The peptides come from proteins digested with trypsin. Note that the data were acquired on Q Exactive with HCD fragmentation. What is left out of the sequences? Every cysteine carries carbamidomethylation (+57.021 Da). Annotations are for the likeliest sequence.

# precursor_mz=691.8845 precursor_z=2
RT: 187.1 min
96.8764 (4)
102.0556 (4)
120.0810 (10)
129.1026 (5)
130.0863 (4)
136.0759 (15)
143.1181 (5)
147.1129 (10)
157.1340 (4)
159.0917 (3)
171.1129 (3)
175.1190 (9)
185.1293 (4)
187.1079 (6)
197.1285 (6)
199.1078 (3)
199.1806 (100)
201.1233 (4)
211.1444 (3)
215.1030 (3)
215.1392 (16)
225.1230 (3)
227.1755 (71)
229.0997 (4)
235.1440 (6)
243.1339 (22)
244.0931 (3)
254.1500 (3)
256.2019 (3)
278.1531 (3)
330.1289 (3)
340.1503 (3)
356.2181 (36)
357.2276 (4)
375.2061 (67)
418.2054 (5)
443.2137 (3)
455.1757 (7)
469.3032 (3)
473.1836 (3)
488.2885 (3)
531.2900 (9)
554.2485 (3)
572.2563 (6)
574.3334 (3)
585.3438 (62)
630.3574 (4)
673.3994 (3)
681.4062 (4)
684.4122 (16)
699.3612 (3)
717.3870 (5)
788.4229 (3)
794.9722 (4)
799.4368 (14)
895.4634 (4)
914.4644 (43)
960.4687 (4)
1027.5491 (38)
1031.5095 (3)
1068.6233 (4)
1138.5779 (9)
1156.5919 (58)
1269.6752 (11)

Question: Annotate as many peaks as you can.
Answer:
imm(E): 102.0556
y1-H2O: 129.1026
y1-NH3: 130.0863
y1: 147.1129
internal DV-CO: 187.1079
internal VP: 197.1285
a2: 199.1806
internal PL: 211.1444
internal DV: 215.1030
internal LE-CO: 215.1392
internal LE-H2O: 225.1230
b2: 227.1755
internal PM: 229.0997
internal LE: 243.1339
y2: 278.1531
internal DDV: 330.1289
b3: 356.2181
y3: 375.2061
internal IDDV: 443.2137
b4: 469.3032
y4: 488.2885
y5: 585.3438
y6: 684.4122
b6: 699.3612
y7: 799.4368
y8: 914.4644
y9: 1027.5491
y10-H2O: 1138.5779
y10: 1156.5919
y11: 1269.6752

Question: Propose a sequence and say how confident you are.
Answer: ILEIDDVPLPMK
ID confidence: 99%

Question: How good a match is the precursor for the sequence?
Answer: The error is +1.3 ppm relative to the theoretical m/z of 691.8836.

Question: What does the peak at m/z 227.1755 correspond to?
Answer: For m/z 227.1755, the assignment is b2: the first 2 residues (IL), charge 1+.

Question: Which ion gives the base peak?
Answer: For m/z 199.1806, the assignment is a2: the first 2 residues (IL), charge 1+, minus CO.

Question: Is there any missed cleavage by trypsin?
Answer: None present.